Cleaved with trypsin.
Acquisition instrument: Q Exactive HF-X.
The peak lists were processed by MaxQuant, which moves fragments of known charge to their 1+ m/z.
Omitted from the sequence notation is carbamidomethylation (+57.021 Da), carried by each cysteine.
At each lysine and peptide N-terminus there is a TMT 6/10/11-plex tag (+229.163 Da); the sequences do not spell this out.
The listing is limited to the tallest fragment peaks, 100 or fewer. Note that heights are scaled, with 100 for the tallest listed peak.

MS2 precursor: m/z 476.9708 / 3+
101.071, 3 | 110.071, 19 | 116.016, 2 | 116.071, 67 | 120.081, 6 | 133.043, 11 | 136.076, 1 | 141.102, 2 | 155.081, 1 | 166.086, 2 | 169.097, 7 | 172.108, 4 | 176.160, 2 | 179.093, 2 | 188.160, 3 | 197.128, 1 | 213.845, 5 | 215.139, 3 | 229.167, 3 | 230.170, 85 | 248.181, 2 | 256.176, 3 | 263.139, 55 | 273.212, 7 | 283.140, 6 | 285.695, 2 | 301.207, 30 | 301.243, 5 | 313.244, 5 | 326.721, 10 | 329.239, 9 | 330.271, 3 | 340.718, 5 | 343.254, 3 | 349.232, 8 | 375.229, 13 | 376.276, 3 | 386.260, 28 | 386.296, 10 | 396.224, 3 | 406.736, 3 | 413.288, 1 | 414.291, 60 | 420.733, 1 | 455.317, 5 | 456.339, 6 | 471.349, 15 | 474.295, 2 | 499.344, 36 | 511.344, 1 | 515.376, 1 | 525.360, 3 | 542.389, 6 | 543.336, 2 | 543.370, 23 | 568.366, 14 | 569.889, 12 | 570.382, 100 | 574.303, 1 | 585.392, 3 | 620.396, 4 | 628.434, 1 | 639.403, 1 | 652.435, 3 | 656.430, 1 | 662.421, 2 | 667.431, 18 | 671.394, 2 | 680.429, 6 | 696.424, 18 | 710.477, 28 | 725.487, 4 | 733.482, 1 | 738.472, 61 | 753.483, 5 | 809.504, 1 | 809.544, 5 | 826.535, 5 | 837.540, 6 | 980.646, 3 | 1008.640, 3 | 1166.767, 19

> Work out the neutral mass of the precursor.
1427.891 Da, where the mass equals 3 times (m/z − 1.00728).

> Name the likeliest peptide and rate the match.
ALPGQLKPF
Confidence: very strong, 99%

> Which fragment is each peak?
230.170 [cleaved tag], 414.291 [b2], 263.139 [y2], 301.207 [b1], 1166.767 [b7], 696.424 [b5], 568.366 [b4], 386.296 [a2], 273.212 [a1], 283.140 [PGQ internal], 120.081 [imm F], 753.483 [PGQLK internal], 620.396 [y3], 101.071 [imm Q], 396.224 [LPGQ internal], 166.086 [y1], 733.482 [y4], 511.344 [b3], 656.430 [GQLK internal], 809.504 [b6]